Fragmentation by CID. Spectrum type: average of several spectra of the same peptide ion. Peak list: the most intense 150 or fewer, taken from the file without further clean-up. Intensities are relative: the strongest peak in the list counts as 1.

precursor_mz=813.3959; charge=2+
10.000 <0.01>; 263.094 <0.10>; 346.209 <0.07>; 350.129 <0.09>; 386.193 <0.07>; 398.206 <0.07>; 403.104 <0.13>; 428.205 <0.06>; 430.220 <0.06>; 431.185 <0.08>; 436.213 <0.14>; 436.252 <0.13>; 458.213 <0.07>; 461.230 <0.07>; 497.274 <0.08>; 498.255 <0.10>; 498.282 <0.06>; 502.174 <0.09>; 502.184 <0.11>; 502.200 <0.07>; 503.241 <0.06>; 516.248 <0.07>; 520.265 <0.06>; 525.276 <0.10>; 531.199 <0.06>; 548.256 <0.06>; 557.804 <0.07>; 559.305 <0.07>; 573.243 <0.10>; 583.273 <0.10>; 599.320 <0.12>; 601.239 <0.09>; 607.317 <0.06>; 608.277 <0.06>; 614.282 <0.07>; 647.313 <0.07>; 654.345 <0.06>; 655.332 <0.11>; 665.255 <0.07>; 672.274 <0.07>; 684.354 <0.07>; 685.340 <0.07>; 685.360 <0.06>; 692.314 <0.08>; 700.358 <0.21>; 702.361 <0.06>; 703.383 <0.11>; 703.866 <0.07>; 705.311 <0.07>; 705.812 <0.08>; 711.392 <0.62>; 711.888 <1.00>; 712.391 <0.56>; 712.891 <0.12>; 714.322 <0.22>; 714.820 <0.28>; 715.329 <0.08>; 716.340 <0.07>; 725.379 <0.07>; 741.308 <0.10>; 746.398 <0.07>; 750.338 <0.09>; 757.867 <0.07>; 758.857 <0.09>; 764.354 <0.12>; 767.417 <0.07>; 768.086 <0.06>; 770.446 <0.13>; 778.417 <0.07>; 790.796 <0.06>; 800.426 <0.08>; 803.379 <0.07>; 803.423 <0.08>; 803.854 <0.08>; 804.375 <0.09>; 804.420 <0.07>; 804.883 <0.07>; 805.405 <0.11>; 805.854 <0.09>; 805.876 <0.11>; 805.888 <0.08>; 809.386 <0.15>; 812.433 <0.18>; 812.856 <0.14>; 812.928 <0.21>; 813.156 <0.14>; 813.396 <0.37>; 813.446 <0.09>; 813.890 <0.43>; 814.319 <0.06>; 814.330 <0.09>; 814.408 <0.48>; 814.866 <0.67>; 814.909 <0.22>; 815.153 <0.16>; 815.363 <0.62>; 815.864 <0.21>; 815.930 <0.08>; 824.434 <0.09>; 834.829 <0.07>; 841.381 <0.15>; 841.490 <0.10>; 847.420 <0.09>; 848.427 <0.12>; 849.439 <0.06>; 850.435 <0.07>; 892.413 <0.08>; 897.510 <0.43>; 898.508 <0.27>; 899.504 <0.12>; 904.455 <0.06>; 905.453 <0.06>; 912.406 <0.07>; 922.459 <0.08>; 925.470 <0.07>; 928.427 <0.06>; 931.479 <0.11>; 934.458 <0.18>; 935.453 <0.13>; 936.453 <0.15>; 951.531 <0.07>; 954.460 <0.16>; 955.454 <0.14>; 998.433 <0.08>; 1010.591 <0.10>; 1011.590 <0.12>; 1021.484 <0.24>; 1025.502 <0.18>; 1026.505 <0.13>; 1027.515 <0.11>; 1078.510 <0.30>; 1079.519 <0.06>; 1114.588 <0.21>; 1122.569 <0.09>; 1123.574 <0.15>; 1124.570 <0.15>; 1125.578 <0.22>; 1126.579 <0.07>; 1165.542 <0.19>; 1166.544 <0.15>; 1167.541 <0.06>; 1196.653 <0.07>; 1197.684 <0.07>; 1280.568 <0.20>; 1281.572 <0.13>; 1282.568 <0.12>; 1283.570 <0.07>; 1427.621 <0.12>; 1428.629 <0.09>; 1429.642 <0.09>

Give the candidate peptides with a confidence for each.
VVFDSGSSFTYFAAK (near certain)

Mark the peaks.
436.25: y4, 599.32: y5, 700.36: y6, 847.42: y7, 934.46: y8, 1021.48: y9, 1078.51: y10, 1165.54: y11, 583.27: y11^2, 1280.57: y12, 1427.62: y13, 714.32: y13^2, 346.21: b3, 461.23: b4, 548.26: b5, 692.31: b7, 705.31: y13-H2O^2, 705.81: y13-NH3^2, 520.27: a5, 804.38: precursor-H2O^2, 813.40: precursor^2, 350.13: internal FDS, 714.82: y13^2 isotope, 715.33: y13^2 2nd isotope, 804.88: precursor-H2O^2 isotope, 813.89: precursor^2 isotope, 935.45: y8 isotope, 936.45: y8 2nd isotope, 1079.52: y10 isotope, 1166.54: y11 isotope, 1167.54: y11 2nd isotope, 1281.57: y12 isotope, 1282.57: y12 2nd isotope, 1283.57: y12 3rd isotope, 1428.63: y13 isotope, 1429.64: y13 2nd isotope

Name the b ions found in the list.
b3, b4, b5 and b7.

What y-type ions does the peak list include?
y4, y5, y6, y7, y8, y9, y10, y11, y12 and y13.

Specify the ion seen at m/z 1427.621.
Ion: y13. m/z: 1427.621. Corresponds to the last 13 residues (FDSGSSFTYFAAK), charge 1+.